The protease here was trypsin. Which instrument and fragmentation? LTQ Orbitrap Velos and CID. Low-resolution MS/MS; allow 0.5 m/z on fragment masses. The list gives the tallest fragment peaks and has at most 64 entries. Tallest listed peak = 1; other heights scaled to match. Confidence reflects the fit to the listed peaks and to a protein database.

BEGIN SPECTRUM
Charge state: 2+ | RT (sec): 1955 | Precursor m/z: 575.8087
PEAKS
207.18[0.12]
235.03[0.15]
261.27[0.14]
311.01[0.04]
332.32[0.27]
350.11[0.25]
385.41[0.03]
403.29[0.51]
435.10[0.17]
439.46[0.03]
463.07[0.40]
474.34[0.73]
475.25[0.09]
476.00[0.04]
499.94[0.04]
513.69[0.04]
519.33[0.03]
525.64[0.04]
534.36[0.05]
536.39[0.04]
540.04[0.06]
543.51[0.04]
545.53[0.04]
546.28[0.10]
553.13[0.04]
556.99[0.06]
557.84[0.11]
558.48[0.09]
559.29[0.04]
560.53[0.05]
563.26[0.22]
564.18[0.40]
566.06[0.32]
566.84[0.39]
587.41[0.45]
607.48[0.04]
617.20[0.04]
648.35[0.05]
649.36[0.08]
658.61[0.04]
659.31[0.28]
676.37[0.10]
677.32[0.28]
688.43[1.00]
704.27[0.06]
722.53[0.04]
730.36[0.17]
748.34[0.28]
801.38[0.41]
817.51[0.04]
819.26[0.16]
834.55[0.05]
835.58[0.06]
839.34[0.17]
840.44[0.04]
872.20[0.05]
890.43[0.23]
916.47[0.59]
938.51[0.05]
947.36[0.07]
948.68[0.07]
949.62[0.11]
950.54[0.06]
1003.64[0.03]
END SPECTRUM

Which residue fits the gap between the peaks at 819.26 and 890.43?
The match is alanine (A): gap 71.17, residue mass 71.04.

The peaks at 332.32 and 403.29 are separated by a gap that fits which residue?
Between the peaks lies a gap of 70.97, matching alanine (A), for which the residue mass is 71.04.

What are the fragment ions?
207.18: a2, 235.03: b2, 261.27: y3, 332.32: y4, 350.11: b3, 403.29: y5, 435.10: a4, 463.07: b4, 474.34: y6, 475.25: y6 13C, 536.39: a5, 546.28: b5-H2O, 564.18: b5, 566.84: precursor-H2O++, 587.41: y7, 649.36: a6, 659.31: b6-H2O, 677.32: b6, 688.43: y8, 730.36: b7-H2O, 748.34: b7, 801.38: y9, 819.26: b8, 890.43: b9, 916.47: y10, 947.36: b10

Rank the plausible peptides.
{"AYDITIAAAGGK": "secure, 99%"}